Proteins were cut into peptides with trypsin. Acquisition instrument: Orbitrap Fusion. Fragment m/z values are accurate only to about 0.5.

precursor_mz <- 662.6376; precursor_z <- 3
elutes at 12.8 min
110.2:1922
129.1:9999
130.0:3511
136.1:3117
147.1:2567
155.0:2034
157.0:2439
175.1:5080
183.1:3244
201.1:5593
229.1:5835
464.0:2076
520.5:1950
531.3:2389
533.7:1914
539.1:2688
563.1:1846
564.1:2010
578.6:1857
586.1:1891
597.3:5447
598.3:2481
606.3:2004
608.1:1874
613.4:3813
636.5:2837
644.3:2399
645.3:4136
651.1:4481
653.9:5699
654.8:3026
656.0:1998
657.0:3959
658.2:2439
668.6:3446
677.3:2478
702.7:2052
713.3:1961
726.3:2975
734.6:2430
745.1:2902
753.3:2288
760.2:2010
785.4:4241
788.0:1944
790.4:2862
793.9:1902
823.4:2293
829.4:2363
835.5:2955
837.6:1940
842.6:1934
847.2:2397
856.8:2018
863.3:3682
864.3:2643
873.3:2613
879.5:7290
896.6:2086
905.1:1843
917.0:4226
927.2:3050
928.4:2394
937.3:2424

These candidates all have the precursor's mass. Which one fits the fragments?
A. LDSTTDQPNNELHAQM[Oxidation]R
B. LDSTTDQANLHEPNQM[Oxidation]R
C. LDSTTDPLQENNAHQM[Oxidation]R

Best fit: B
Looking at matched b and y ions, we get 10 for A, 15 for B and 9 for C.

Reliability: very strong
Peak identities: immonium H at 110.2; y1-H2O at 157.0; y1 at 175.1; a2 at 201.1; b2 at 229.1; y4 at 564.1; y10^2 at 613.4; y5-NH3 at 644.3; y11^2 at 677.3; y12^2 at 734.6; y13^2 at 785.4; y6 at 790.4; y15^2 at 879.5; y7 at 927.2; y16^2 at 937.3